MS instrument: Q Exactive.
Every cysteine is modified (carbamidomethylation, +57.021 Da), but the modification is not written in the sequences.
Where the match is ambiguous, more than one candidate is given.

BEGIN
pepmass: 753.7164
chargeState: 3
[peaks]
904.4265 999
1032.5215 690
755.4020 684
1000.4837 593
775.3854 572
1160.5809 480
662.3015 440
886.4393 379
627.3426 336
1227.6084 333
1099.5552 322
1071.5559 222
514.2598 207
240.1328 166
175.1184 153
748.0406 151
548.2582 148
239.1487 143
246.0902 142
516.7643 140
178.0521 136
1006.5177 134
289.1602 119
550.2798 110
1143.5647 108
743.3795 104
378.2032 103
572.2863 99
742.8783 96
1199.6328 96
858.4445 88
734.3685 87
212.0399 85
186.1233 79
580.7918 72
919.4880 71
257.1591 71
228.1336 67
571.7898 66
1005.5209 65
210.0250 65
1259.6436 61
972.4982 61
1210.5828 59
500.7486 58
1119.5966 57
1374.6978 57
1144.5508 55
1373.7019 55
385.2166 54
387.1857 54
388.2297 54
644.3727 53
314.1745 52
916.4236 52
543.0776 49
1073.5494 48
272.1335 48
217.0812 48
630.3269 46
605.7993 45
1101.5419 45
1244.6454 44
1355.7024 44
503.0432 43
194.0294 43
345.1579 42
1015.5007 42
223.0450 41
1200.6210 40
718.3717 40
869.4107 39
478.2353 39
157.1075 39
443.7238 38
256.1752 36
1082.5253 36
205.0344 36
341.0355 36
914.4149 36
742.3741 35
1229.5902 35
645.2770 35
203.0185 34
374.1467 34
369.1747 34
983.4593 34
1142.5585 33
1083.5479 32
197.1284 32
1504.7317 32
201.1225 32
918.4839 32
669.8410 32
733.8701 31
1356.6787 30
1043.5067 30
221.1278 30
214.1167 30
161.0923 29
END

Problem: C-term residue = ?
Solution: Residue: arginine (R).

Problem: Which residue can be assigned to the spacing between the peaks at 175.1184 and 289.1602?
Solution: Here the gap is 114.0418, a match for asparagine (N) with its residue mass of 114.0429.

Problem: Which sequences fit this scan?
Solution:
* RVEELQMNVQKELNCVNR 99%

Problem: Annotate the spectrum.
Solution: 157.11 y1-H2O, 175.12 y1, 186.12 internal-NV-CO, 214.12 internal-NV, 228.13 internal-VQ, 239.15 b2-NH3, 246.09 internal-MN, 256.18 b2, 257.16 internal-QK, 272.13 y2-NH3, 289.16 y2, 314.17 b5^2, 345.16 internal-MNV, 374.15 internal-QMN, 378.20 b6^2, 385.22 b3, 388.23 y3, 443.72 b7^2, 500.75 b8^2, 514.26 b4, 516.76 y8^2, 548.26 y4, 550.28 b9^2, 571.79 y9-H2O^2, 580.79 y9^2, 605.80 b10-NH3^2, 627.34 b5, 630.33 y10^2, 645.28 y5-NH3, 662.30 y5, 669.84 b11-NH3^2, 733.87 b12-H2O^2, 734.37 b12-NH3^2, 742.88 b12^2, 743.38 b12^2 iso1, 748.04 precursor-NH3^3, 755.40 b6, 775.39 y6, 858.44 a7, 869.41 b7-NH3, 886.44 b7, 904.43 y7, 972.50 a8, 983.46 b8-NH3, 1000.48 b8, 1015.50 y8-NH3, 1032.52 y8, 1043.51 y17-NH3^2, 1071.56 a9, 1082.53 b9-NH3, 1099.56 b9, 1142.56 y9-H2O, 1160.58 y9, 1210.58 b10-NH3, 1227.61 b10, 1259.64 y10, 1355.70 b11, 1373.70 y11, 1374.70 y11 iso1, 1504.73 y12

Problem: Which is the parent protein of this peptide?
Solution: Small ribosomal subunit protein uS3c (rps3, P56798), residues 91 to 108.